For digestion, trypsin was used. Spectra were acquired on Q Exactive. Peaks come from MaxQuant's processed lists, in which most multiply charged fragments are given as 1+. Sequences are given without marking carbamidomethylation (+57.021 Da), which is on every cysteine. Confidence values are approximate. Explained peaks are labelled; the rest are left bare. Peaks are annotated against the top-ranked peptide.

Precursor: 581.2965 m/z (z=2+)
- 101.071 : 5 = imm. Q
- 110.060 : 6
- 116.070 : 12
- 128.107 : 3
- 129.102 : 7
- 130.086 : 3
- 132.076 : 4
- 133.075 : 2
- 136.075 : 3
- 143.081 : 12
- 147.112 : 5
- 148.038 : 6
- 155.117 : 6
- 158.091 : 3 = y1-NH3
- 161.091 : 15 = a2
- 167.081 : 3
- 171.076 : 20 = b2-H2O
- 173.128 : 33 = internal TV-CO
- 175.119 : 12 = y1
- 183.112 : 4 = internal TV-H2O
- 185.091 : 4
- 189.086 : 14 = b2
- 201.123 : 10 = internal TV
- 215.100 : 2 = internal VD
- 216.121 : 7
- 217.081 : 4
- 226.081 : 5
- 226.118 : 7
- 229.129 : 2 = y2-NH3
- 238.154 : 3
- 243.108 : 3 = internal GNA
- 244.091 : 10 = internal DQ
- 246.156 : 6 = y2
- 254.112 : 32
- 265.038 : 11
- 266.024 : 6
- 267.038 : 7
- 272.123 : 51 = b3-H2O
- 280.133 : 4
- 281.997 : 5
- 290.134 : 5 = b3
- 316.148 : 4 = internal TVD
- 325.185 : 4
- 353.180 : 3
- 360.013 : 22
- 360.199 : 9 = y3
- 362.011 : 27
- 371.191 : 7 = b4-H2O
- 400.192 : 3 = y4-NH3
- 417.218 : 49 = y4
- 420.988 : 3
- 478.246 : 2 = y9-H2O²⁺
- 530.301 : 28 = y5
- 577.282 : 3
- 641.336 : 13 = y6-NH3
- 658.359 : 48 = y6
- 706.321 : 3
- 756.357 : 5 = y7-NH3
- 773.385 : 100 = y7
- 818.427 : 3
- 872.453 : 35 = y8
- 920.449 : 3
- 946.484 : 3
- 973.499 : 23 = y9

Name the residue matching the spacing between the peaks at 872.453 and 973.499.
gap=101.046; residue=threonine (T); residue mass=101.048

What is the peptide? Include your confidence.
- STTVDQLGNAR - confident, 99%

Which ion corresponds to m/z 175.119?
At m/z 175.119: y1, corresponding to the last residue (R), charge 1+.

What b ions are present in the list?
b2 and b3.